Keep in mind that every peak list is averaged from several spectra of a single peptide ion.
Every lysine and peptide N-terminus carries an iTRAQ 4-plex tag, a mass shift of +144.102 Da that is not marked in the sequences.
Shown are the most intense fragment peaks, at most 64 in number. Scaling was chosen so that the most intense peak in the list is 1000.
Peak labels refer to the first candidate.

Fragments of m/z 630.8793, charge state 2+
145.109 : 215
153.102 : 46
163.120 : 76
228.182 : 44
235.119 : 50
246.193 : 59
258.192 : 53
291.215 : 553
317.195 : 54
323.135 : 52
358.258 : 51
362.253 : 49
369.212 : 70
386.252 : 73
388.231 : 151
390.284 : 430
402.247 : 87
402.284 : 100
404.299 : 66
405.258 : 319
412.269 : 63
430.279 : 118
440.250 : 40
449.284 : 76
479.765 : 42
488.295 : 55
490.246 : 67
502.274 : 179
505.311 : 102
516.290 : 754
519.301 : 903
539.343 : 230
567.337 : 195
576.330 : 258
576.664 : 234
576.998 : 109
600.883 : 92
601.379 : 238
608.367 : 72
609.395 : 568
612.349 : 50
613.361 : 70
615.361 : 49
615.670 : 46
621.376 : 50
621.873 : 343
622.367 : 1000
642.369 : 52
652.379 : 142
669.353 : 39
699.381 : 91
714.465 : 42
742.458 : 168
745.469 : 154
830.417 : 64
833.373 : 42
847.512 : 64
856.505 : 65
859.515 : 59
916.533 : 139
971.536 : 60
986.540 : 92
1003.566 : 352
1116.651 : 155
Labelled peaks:
* 145.109 = cleaved tag
* 258.192 = b1
* 291.215 = y1
* 388.231 = y2-NH3
* 402.247 = b3
* 405.258 = y2
* 488.295 = a4
* 516.290 = b4
* 519.301 = y3
* 612.349 = b5-NH3
* 615.361 = y4-NH3
* 621.873 = precursor-H2O^2+
* 622.367 = precursor-NH3^2+
* 714.465 = a6
* 742.458 = b6
* 745.469 = y5
* 856.505 = b7
* 859.515 = y6
* 916.533 = y7
* 986.540 = y8-NH3
* 1003.566 = y8
Leading candidate: LSGNLINNK - firm, 99%
Formula: C49[13C]6H97N15[15N]2O16
Theoretical neutral mass: 1259.7441 Da
Residues the ladder does not order: none

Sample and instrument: Sampled organism(s): Plasmodium falciparum. Fragmented using HCD.